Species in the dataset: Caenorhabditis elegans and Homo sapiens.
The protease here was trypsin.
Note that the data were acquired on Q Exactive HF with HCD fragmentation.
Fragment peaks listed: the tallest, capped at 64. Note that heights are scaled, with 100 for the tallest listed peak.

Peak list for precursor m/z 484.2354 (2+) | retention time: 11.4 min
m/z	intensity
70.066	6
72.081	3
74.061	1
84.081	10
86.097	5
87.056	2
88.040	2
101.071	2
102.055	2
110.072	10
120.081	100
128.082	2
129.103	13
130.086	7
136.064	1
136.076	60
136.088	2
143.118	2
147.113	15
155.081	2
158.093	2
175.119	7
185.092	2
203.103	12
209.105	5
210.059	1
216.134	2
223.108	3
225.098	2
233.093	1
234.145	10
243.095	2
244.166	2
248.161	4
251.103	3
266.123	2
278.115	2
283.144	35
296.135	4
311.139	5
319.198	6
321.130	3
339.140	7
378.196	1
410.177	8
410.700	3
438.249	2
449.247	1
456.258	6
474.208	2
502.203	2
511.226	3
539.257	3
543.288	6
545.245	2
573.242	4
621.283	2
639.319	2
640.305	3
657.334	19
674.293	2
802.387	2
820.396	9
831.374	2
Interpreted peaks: 147.11: y(1), 248.16: y(2), 319.20: y(3), 456.26: y(4), 543.29: y(5), 657.33: y(6), 820.40: y(7), 410.70: y(7)^2, 311.14: b(2), 129.10: y(1)-H2O, 130.09: y(1)-NH3, 438.25: y(4)-H2O, 639.32: y(6)-H2O, 640.31: y(6)-NH3, 802.39: y(7)-H2O, 283.14: a(2), 209.11: int. HA, 225.10: int. SH, 278.12: int. YN, 296.14: int. SHA, 321.13: int. NSH-H2O, 339.14: int. NSH, 410.18: int. NSHA, 502.20: int. YNSH, 74.06: imm(T), 84.08: imm(K-NH3), 87.06: imm(N), 110.07: imm(H), 120.08: imm(F), 136.08: imm(Y)
Candidate: FYNSHATK [confident]
Modified residues: none
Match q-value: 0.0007
Organism: Caenorhabditis elegans
Observed mass: 966.456 Da